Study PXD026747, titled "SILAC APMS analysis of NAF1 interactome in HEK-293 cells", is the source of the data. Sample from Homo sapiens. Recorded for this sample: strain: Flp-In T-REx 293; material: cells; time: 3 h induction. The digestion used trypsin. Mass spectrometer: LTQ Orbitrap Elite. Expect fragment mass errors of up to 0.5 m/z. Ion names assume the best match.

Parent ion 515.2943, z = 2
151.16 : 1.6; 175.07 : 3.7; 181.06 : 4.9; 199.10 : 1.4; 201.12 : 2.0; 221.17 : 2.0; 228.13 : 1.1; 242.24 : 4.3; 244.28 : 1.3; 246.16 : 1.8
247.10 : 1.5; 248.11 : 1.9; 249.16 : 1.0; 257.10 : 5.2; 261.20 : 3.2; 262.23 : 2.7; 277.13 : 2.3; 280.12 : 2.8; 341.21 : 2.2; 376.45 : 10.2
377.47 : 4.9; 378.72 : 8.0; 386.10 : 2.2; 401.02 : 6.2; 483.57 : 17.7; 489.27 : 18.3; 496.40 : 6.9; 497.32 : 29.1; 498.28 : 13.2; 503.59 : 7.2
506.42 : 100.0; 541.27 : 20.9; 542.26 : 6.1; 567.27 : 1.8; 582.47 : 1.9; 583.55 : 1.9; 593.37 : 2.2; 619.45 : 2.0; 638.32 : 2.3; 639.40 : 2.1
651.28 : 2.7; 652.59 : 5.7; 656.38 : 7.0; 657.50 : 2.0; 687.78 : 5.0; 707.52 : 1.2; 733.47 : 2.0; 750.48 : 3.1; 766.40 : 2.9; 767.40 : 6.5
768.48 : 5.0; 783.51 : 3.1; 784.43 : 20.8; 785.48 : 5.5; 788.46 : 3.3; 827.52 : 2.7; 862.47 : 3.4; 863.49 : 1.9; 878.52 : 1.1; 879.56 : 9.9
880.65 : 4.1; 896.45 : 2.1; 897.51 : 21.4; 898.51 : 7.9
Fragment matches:
y1+	151.16
y2+	280.12
b4+	489.27
prec-H2O++	506.42
y4+	541.27
y4+ 13C	542.26
y5-H2O+	638.32
y5+	656.38
y5+ 13C	657.50
b6+	750.48
y6-H2O+	766.40
y6-NH3+	767.40
y6+	784.43
y6+ 13C	785.48
b7-NH3+	862.47
b7-NH3+ 13C	863.49
b7+	879.56
b7+ 13C	880.65
y7+	897.51
y7+ 13C	898.51
Best candidate: K[+4.0251]IQDNFEK[+4.0251]
Reliability: firm
Modifications: a SILAC label on K1 and a SILAC label on K8
Molecular formula: C45H64[2H]8N12O15
Calculated monoisotopic mass: 1028.5742 Da
Error: -0.2 ppm
Cleavages seen: 6 of 7
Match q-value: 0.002
Source protein: Glycogen debranching enzyme (AGL, P35573)
Location: 1330-1337
Taxon: Homo sapiens
Stretches of unproven order: N5-F6